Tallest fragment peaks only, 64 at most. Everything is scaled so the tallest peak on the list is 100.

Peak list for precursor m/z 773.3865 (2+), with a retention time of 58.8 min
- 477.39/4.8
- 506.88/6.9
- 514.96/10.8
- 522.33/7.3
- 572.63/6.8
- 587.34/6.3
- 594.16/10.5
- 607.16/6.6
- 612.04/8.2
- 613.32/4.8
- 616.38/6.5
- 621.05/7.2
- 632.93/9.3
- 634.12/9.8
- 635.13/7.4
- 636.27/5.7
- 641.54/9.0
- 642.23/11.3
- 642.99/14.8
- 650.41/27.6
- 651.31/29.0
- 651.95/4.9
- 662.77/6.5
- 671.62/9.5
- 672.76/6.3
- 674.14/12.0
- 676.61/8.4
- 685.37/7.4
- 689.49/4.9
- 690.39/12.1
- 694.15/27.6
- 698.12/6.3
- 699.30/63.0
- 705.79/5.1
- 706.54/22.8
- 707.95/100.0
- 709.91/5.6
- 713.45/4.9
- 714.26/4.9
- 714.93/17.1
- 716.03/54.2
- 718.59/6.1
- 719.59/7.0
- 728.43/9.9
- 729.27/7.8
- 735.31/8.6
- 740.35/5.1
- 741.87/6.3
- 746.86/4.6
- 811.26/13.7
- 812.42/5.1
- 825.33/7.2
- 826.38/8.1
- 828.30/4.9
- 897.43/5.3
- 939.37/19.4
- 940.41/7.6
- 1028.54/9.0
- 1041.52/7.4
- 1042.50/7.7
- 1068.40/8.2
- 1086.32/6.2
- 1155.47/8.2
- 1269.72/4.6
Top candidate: DSAEDRHKFSQIL
Assignment confidence: 0.99
Share of listed intensity explained: 39%
Bond coverage: 8 of 12
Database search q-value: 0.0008
Neutral mass: 1544.758 Da
Peak labels:
607.16	y5
735.31	y6
1028.54	y8
514.96	y8(2+)
716.03	y12(2+)
674.14	b6
811.26	b7
939.37	b8
1086.32	b9
651.31	b11(2+)
707.95	b12(2+)
1068.40	b9-18
1155.47	b10-18
812.42	b7 M+1
940.41	b8 M+1

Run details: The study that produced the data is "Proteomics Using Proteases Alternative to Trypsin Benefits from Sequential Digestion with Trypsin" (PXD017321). This sample is of Schizosaccharomyces pombe OY26 origin. Fragment spectra were generated by CID and measured on LTQ Orbitrap Elite. Fragment tolerance: 0.5 m/z.